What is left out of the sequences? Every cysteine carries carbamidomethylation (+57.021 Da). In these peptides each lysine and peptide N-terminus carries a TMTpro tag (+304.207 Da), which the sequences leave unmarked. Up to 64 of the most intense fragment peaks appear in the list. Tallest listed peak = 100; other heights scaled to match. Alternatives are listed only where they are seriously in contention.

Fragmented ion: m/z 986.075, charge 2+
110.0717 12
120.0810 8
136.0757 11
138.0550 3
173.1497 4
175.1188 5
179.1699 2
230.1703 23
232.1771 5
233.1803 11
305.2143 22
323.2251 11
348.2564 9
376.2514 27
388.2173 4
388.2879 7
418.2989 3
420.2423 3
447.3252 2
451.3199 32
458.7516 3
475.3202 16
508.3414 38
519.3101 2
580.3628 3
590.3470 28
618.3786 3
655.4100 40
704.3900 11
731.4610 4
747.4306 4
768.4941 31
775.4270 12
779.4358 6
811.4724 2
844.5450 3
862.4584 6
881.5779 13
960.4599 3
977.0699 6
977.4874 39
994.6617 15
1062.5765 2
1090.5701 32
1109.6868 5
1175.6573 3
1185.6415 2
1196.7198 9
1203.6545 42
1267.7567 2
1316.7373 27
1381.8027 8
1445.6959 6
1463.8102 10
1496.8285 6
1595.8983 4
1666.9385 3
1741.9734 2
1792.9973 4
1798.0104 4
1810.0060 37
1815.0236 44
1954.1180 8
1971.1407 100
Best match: AVDNASDLLLFGK
Chance of being right: 99%
Chemical formula: C77[13C]14H149N17[15N]4O26
Monoisotopic mass: 1970.1334 Da
Matched intensity: 72%
Bond coverage: 12 of 12
Protein: Sorting nexin-8 (SNX8, A0A9F2RBB0)
Precursor neutral mass: 1970.135 Da
Fragment assignments: 451.32 (y1), 508.34 (y2), 655.41 (y3), 768.49 (y4), 881.58 (y5), 994.66 (y6), 1109.69 (y7), 1196.72 (y8), 1267.76 (y9), 1381.80 (y10), 1496.83 (y11), 1595.90 (y12), 376.25 (b1), 475.32 (b2), 590.35 (b3), 704.39 (b4), 775.43 (b5), 862.46 (b6), 977.49 (b7), 1090.57 (b8), 1203.65 (b9), 1316.74 (b10), 1463.81 (b11), 960.46 (b7-NH3), 1185.64 (b9-H2O), 348.26 (a1), 447.33 (a2), 747.43 (a5), 1062.58 (a8), 1175.66 (a9), 977.07 (prec-H2O++), 1971.14 (prec), 120.08 (imm(F)), 305.21 (intact tag)

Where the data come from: The sample originates from Python bivittatus. The sample: material: heart ventricle tissue; mixed: pooled feeding timepoints (TMT multiplex). enzyme=trypsin. What were the spectra measured on? Q Exactive HF-X. Charge deconvolution was applied to those fragments whose charge was readable.